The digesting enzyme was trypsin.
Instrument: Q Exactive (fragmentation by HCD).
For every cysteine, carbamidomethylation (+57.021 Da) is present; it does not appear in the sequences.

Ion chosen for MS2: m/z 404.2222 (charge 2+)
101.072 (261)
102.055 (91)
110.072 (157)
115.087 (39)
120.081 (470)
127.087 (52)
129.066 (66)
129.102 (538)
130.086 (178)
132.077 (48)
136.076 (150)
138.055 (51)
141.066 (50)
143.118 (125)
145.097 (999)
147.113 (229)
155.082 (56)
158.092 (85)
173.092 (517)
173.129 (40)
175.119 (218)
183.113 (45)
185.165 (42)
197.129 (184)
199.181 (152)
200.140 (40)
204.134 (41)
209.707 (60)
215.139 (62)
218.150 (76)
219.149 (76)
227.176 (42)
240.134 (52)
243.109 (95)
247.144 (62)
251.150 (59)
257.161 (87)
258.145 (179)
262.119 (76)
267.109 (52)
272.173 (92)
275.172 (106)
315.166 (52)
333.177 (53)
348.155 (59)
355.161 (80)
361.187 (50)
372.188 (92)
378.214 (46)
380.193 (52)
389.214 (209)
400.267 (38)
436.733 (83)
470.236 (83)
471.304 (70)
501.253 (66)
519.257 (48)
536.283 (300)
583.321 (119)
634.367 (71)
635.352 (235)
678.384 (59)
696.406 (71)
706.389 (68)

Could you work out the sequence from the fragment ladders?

The precursor at m/z 404.2222, charge 2+, has a neutral mass of 806.430 Da.

y series, C-terminal residue first, counted from water plus a proton (19.018):
y1 147.113: +128.095 = K
y2 275.172: +128.059 = Q
y3 389.214: +114.042 = N
y4 536.283: +147.069 = F
y5 635.352: +99.069 = V
y6 706.389: +71.037 = A
The gap from the last y ion to the whole peptide (MH+) is 101.05, which corresponds to T

The matched peptide reads TAVFNQK and has a calculated mass of 806.429 Da.

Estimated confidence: firm, 99%
Peak assignments: 101.072 imm Q, 120.081 imm F, 129.102 y1-18, 130.086 y1-17, 145.097 a2, 147.113 y1, 155.082 b2-18, 173.092 b2, 219.149 internal VF-28, 243.109 internal NQ, 247.144 internal VF, 257.161 y2-18, 258.145 y2-17, 262.119 internal FN, 275.172 y2, 361.187 internal VFN, 372.188 y3-17, 389.214 y3, 519.257 y4-17, 536.283 y4, 635.352 y5, 706.389 y6